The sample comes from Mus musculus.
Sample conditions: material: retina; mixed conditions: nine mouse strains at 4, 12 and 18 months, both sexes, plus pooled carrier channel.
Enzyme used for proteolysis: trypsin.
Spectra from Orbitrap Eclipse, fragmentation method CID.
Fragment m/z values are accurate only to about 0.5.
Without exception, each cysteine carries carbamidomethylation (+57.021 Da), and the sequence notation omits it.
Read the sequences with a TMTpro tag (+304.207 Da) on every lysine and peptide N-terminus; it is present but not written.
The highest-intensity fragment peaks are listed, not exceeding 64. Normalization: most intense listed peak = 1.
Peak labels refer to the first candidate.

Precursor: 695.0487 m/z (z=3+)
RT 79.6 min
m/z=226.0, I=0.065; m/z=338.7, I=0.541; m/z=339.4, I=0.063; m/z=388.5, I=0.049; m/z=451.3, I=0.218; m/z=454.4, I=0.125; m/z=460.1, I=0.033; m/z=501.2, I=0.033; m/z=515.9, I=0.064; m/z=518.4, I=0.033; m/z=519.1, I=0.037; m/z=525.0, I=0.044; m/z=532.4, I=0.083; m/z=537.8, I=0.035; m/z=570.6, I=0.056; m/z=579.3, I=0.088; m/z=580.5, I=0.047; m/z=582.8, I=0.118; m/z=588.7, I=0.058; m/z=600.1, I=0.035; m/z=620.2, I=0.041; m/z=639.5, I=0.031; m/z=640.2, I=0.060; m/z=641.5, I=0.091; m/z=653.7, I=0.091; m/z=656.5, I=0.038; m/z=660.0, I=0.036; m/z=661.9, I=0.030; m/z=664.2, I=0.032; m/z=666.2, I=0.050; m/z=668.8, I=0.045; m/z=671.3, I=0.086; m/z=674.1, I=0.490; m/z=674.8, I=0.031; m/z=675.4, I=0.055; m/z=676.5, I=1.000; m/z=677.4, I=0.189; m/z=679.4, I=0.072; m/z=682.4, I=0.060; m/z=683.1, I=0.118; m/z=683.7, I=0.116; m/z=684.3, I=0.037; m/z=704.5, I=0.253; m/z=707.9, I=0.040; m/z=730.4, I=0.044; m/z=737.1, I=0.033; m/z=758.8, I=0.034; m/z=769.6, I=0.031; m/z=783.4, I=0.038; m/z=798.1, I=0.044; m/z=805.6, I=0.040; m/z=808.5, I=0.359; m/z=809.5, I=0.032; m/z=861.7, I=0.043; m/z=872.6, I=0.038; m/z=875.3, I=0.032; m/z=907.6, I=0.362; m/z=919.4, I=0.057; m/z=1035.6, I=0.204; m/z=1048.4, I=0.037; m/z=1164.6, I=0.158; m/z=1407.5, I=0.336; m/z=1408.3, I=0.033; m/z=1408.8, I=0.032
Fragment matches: y3++ = 338.7, y1 = 451.3, b5++ = 454.4, b6++ = 518.4, y6++ = 525.0, b2 = 532.4, y2 = 579.3, b7++ = 582.8, y7++ = 588.7, y3 = 676.5, y3 isotope = 677.4, b3 = 679.4, b9++ = 704.5, y4 = 805.6, b4 = 808.5, b4 isotope = 809.5, b5 = 907.6, y5 = 919.4, b6 = 1035.6, b7 = 1164.6, b9 = 1407.5
Possible identities:
1. NLFEVQENEPQK (confidence 99%)
Formula: C80[13C]14H149N19[15N]4O29 | Monoisotopic mass: 2082.1243 Da | Error: +0.0 ppm | Matched intensity: 63% | Bonds covered: 10 of 11 | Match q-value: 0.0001 | From protein: Voltage-dependent calcium channel subunit alpha-2/delta-2 (Cacna2d2, Q6PHS9) | Position in protein: 106-117 | Species: Mus musculus | Measured neutral mass: 2082.124 Da